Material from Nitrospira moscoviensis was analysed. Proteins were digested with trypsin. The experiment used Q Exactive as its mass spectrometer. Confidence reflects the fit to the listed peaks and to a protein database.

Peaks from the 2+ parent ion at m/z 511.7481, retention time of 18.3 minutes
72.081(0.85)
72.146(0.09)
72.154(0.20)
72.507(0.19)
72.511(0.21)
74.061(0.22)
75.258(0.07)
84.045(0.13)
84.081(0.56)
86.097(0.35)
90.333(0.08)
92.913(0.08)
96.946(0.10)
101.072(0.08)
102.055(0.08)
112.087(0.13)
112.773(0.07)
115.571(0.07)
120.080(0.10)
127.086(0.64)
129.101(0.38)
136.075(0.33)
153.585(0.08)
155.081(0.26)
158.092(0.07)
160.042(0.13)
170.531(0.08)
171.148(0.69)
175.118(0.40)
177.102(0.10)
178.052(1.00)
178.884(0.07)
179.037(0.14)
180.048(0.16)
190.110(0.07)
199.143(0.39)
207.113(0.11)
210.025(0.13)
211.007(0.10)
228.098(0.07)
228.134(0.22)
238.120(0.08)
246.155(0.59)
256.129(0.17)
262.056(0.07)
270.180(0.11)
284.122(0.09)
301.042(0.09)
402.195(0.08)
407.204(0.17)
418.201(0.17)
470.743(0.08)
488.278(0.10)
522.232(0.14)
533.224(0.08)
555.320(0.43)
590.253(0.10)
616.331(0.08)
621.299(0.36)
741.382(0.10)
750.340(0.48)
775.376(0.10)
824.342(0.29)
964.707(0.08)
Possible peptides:
* VVAYGN[+0.9840]GDAR (99%)
Mods: deamidation on N6
Elemental formula: C43H67N13O16
Theoretical neutral mass: 1021.4829 Da
Precursor mass error: -1.2 ppm
Intensity explained: 31%
Cleavages seen: 7 of 9
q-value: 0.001
Protein match: Replication-associated recombination protein A (NITMOv2_4058, A0A0K2GIL3)
Protein positions: 210-219
Measured neutral mass: 1021.482 Da
Residues the ladder does not order: G7-D8
Peak annotations:
72.081(0.85) imm(V)
72.146(0.09) n/a
72.154(0.20) n/a
72.507(0.19) n/a
72.511(0.21) n/a
74.061(0.22) n/a
75.258(0.07) n/a
84.045(0.13) n/a
84.081(0.56) n/a
86.097(0.35) n/a
90.333(0.08) n/a
92.913(0.08) n/a
96.946(0.10) n/a
101.072(0.08) n/a
102.055(0.08) n/a
112.087(0.13) imm(R-NH3)
112.773(0.07) n/a
115.571(0.07) n/a
120.080(0.10) n/a
127.086(0.64) n/a
129.101(0.38) n/a
136.075(0.33) imm(Y)
153.585(0.08) n/a
155.081(0.26) n/a
158.092(0.07) y(1)-NH3
160.042(0.13) n/a
170.531(0.08) n/a
171.148(0.69) a(2)
175.118(0.40) y(1)
177.102(0.10) n/a
178.052(1.00) n/a
178.884(0.07) n/a
179.037(0.14) n/a
180.048(0.16) n/a
190.110(0.07) n/a
199.143(0.39) b(2)
207.113(0.11) n/a
210.025(0.13) n/a
211.007(0.10) n/a
228.098(0.07) n/a
228.134(0.22) n/a
238.120(0.08) n/a
246.155(0.59) y(2)
256.129(0.17) n/a
262.056(0.07) n/a
270.180(0.11) b(3)
284.122(0.09) n/a
301.042(0.09) n/a
402.195(0.08) n/a
407.204(0.17) n/a
418.201(0.17) y(4)
470.743(0.08) n/a
488.278(0.10) n/a
522.232(0.14) n/a
533.224(0.08) y(5)
555.320(0.43) n/a
590.253(0.10) y(6)
616.331(0.08) n/a
621.299(0.36) n/a
741.382(0.10) n/a
750.340(0.48) n/a
775.376(0.10) n/a
824.342(0.29) y(8)
964.707(0.08) n/a